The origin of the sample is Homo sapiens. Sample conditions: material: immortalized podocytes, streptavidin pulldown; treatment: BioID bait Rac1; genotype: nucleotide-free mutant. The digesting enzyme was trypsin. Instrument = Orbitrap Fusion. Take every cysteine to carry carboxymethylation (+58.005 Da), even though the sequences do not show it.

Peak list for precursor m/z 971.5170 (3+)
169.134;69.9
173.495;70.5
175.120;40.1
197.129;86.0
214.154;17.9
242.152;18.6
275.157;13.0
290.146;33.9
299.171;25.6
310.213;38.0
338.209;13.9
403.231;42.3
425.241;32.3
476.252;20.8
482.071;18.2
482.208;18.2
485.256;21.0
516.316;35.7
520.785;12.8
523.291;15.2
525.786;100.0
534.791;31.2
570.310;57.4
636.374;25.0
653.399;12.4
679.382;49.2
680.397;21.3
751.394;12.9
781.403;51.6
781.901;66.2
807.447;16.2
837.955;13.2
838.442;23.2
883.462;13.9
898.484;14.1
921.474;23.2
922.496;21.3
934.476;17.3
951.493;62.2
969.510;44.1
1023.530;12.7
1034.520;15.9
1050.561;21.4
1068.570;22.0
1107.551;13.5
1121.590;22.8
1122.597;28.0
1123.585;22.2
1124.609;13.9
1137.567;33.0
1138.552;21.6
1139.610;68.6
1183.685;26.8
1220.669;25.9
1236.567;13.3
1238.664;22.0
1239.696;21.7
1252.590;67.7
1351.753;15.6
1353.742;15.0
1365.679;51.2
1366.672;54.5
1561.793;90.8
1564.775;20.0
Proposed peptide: QILGQLDGGSVAVLPVIDS(fo)TNQYLLDR (prob. 0.65); QILGQLDGGSVAVLPVIDST(fo)NQYLLDR (prob. 0.25)
Positional isomers that this scan does not fully resolve.
From protein: Bifunctional ligase/repressor BirA (birA, P06709)
Protein positions: 71-97
Precursor neutral mass: 2911.529 Da
Peak identities (top candidate):
169.13	internal-PV-28
175.12	y1
197.13	internal-PV
214.15	a2
242.15	b2
290.15	y2
299.17	internal-LGQ
310.21	internal-VLP
338.21	b3-17
403.23	y3
425.24	internal-PVID
516.32	y4
523.29	b5-17
636.37	b6-17
653.40	b6
679.38	y5
751.39	b7-17
781.40	y13(2+)
781.90	y13(2+)+i
807.45	y6
921.47	y7
951.49	b10-18
969.51	b10
1050.56	b11-18
1068.57	b11
1121.59	b12-18
1122.60	b12-17
1137.57	y9
1139.61	b12
1220.67	b13-18
1238.66	b13
1252.59	y10
1351.75	b14
1365.68	y11
1366.67	y11+i
1561.79	y13